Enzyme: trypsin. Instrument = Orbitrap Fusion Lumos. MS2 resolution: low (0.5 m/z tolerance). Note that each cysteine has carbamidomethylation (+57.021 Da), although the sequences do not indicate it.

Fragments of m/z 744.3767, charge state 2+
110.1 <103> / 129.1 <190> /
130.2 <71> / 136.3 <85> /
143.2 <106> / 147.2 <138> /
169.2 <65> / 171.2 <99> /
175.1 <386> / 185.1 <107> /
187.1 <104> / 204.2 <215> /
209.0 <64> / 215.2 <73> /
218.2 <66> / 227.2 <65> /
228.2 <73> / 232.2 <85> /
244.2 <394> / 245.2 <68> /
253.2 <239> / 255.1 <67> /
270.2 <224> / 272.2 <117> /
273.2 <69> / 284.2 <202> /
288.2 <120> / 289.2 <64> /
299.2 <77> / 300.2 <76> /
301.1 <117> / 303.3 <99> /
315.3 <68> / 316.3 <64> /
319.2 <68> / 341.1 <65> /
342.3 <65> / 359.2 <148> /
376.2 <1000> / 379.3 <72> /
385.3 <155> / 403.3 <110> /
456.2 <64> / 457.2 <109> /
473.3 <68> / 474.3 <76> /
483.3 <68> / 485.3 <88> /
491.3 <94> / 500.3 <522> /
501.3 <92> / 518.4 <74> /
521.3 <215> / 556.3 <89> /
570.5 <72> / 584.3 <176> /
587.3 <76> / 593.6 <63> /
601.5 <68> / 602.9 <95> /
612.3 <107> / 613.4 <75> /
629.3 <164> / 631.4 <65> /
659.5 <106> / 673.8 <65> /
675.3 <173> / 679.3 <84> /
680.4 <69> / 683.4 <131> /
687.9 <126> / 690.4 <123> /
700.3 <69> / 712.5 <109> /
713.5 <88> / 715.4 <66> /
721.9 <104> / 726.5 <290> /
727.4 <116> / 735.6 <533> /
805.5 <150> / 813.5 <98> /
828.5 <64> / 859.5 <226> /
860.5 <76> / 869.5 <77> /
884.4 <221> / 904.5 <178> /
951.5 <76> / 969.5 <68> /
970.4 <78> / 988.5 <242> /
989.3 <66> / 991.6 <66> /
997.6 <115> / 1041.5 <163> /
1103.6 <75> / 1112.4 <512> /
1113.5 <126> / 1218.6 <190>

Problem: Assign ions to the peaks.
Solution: 175.1 y1; 376.2 y3; 491.3 y4; 675.3 y6; 859.5 y8; 988.5 y9; 1103.6 y10; 1218.6 y11; 687.9 y12^2+; 270.2 b2; 385.3 b3; 500.3 b4; 629.3 b5; 813.5 b7; 884.4 b8; 997.6 b9; 1112.4 b10; 359.2 y3-NH3; 473.3 y4-H2O; 474.3 y4-NH3; 587.3 y5-NH3; 970.4 y9-H2O; 253.2 b2-NH3; 483.3 b4-NH3; 612.3 b5-NH3; 735.6 precursor-H2O^2+; 501.3 b4 M+1; 860.5 y8 M+1; 989.3 y9 M+1; 1113.5 b10 M+1

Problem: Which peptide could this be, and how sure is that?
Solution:
  IRDDELAAIDSNR (prob. 0.98)

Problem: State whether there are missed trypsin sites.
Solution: 1 in total, after R2.

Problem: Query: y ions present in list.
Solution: y1, y3, y4, y6, y8, y9, y10, y11 and y12.

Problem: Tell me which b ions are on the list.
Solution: b2, b3, b4, b5, b7, b8, b9 and b10.